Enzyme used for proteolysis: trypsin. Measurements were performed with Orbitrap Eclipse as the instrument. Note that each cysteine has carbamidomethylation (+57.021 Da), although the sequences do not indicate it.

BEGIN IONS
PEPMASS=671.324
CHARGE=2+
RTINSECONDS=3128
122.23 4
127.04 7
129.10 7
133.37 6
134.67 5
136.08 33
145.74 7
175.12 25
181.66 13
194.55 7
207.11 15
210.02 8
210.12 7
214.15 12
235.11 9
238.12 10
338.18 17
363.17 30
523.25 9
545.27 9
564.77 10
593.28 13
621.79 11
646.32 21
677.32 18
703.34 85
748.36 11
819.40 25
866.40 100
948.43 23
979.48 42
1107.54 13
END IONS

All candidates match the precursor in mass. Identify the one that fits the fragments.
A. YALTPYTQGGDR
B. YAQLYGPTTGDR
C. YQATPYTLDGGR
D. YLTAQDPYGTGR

Option B.

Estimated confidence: very high
Annotation: [(136.08, "imm(Y)"), (175.12, "y1"), (207.11, "a2"), (235.11, "b2"), (363.17, "b3"), (545.27, "y10-H2O 2+"), (646.32, "y6"), (703.34, "y7"), (866.40, "y8"), (979.48, "y9"), (1107.54, "y10")]